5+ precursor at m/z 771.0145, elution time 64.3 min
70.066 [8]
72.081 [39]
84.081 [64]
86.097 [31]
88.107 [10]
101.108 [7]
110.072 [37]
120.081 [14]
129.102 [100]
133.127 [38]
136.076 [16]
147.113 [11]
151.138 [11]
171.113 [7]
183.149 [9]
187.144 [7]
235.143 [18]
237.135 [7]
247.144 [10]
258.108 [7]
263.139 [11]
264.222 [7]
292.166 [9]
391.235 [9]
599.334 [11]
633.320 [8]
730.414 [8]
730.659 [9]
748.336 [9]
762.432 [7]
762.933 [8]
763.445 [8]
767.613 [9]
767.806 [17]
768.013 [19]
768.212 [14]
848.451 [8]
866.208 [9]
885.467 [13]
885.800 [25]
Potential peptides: {"KYVATLGVEVHPLVFHTNRGPIKFNVWDTAGQEK": "60%"}
Neutral mass: 3850.036 Da
Labelled peaks: y1-H2O = 129.102 | immonium K-NH3 = 84.081 | immonium V = 72.081 | immonium H = 110.072 | immonium L/I = 86.097 | y23^3 M+1 = 885.800 | immonium Y = 136.076 | immonium F = 120.081 | y23^3 = 885.467 | y1 = 147.113 | b11^2 = 599.334 | b2 = 292.166 | parent-NH3^5 = 767.613 | b3 = 391.235 | y6 = 633.320 | immonium P = 70.066 | a1 = 101.108

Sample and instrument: Sample species: Homo sapiens. The sample: strain: U2OS; material: cells; method: SILAC labelling, Q Exactive. The peptides come from proteins digested with trypsin. Fragmentation | HCD.